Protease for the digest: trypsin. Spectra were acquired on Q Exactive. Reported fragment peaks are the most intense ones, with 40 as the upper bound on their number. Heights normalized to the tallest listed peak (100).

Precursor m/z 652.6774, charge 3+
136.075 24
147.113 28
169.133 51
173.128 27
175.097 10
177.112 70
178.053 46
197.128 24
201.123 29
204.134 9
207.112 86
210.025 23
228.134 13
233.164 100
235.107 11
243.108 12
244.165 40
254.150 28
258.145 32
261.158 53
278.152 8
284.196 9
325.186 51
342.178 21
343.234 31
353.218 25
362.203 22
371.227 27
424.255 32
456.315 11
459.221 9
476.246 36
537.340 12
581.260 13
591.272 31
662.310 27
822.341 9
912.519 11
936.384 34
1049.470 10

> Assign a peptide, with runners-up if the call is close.
ISLGLPVGAVINC[Carbamidomethyl]ADNTGGK
Confidence: confident

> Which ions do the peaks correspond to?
{"y1": 147.113, "y2": 204.134, "y3": 261.158, "y4": 362.203, "y5": 476.246, "y6": 591.272, "y7": 662.310, "y8": 822.341, "y9": 936.384, "y10": 1049.470, "b2": 201.123, "b4": 371.227, "y5-NH3": 459.221, "b4-H2O": 353.218, "a2": 173.128, "a4": 343.234, "internal VGA": 228.134, "internal PVG": 254.150, "internal SLG": 258.145, "internal LGL": 284.196, "internal PVGA": 325.186, "internal PVGAV": 424.255, "internal PVGAVI": 537.340}